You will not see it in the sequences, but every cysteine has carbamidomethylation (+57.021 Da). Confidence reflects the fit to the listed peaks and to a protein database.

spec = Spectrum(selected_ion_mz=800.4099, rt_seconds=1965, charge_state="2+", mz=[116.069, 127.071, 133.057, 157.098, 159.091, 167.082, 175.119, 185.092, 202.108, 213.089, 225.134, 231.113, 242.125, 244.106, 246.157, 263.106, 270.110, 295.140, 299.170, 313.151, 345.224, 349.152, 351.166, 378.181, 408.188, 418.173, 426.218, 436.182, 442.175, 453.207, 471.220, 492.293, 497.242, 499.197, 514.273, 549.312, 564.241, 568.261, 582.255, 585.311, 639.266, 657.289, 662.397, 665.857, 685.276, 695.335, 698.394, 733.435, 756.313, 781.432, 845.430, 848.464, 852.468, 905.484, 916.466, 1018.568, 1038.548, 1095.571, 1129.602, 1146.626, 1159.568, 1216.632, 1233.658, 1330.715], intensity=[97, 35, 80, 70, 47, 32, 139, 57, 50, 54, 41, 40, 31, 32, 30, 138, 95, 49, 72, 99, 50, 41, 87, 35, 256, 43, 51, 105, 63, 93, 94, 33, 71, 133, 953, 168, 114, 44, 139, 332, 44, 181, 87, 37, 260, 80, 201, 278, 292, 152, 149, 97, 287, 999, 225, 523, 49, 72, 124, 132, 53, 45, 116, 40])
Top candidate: (+26)-EGGPSQIGDALGFAVR [85%]
Calculated mass: 1598.8053 Da
Intensity explained: 43%
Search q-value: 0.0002
From protein: von Willebrand factor (VWF, P04275)
Position in protein: 1764-1779
Species: Homo sapiens
Residues whose order the peaks leave open: E1-G2, A14-V15
Annotation:
905.48: y9
1018.57: y10
733.44: y7
549.31: y5
175.12: y1
582.26: b6
1146.63: y11
1129.60: y11-NH3
1233.66: y12
564.24: b6-H2O
436.18: b5-H2O
313.15: int(PSQ)
848.46: y8
270.11: b3
662.40: y6
695.34: b7
299.17: int(QIG)
185.09: a2
213.09: b2
345.22: y3
295.14: int(PSQ-H2O)
1216.63: y12-NH3
349.15: b4-H2O
1330.72: y13
665.86: y13 2+
492.29: y4

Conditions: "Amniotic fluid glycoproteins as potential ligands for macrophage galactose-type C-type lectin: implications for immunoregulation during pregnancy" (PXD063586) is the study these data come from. Organism(s): Homo sapiens. Experimental condition: material: amniotic fluid. The enzyme used for digestion was trypsin. Instrument for these spectra: Orbitrap Exploris 480.